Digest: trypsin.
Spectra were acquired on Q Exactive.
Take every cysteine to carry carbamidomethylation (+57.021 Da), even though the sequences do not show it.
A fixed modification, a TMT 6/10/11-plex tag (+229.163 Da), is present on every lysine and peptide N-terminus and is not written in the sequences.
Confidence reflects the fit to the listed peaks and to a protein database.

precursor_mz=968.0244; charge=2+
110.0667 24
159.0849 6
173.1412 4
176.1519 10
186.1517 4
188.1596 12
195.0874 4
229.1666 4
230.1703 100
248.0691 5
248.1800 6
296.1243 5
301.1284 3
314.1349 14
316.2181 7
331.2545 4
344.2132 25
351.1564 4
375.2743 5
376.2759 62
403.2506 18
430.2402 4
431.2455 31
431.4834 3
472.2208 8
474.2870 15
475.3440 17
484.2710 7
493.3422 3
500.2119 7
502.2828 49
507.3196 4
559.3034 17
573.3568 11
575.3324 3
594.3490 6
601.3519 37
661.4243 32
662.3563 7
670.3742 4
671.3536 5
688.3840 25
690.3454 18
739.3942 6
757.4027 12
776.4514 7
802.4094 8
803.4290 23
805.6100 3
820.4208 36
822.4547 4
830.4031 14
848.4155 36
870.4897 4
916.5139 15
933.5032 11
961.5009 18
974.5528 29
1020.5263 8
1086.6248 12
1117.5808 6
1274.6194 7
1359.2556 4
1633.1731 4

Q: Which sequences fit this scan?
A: NSAVSCIPTDWVK (99%)

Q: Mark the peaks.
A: 376.2759 y1 | 475.3440 y2 | 661.4243 y3 | 776.4514 y4 | 974.5528 y6 | 344.2132 b1 | 431.2455 b2 | 502.2828 b3 | 601.3519 b4 | 688.3840 b5 | 848.4155 b6 | 961.5009 b7 | 1274.6194 b10 | 484.2710 b3-H2O | 670.3742 b5-H2O | 671.3536 b5-NH3 | 830.4031 b6-H2O | 316.2181 a1 | 403.2506 a2 | 474.2870 a3 | 573.3568 a4 | 820.4208 a6 | 933.5032 a7 | 248.0691 internal SC | 296.1243 internal PTD-H2O | 314.1349 internal PTD | 472.2208 internal CIPT | 500.2119 internal PTDW | 230.1703 intact tag

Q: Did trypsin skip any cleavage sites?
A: No missed cleavages.

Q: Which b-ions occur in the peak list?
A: b1, b2, b3, b4, b5, b6, b7 and b10.

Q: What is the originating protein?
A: DNA mismatch repair protein Msh3 (MSH3, P20585), residues 758 to 770.